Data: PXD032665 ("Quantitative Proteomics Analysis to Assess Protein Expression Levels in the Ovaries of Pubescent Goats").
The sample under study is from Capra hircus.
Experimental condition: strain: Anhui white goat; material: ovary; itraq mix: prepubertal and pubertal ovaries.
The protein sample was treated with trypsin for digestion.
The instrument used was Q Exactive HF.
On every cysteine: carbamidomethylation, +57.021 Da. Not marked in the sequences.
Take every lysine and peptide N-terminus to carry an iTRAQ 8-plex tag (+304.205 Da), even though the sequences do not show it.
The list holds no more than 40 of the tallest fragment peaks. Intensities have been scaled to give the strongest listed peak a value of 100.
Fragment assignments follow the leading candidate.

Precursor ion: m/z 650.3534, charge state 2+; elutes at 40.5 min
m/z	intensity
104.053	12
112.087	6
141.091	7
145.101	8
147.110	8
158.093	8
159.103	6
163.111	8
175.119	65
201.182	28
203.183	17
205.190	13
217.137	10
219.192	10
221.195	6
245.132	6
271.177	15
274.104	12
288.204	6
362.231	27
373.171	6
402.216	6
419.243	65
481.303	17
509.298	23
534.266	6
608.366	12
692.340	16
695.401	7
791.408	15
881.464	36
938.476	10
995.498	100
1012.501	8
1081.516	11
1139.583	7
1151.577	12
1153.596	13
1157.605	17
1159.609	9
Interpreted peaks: 104.053 Imm-M; 112.087 Imm-R-NH3; 158.093 y(1)-NH3; 175.119 y(1); 217.137 int(MI-CO); 245.132 int(MI); 271.177 y(2)-NH3; 274.104 int(SAD); 288.204 y(2); 362.231 b(1); 373.171 int(VSAD); 402.216 y(3)-NH3; 419.243 y(3); 481.303 a(2); 509.298 b(2); 534.266 y(4); 608.366 b(3); 692.340 y(6); 695.401 b(4); 791.408 y(7); 881.464 b(6); 938.476 y(8); 1012.501 b(7)
Peptide candidates:
1. GFVSADMIR - 0.99
Modified residues: only the fixed ones
Intensity explained: 59%
Bonds covered: 8 of 8
Measured neutral mass: 1298.692 Da
Stretches of unproven order: none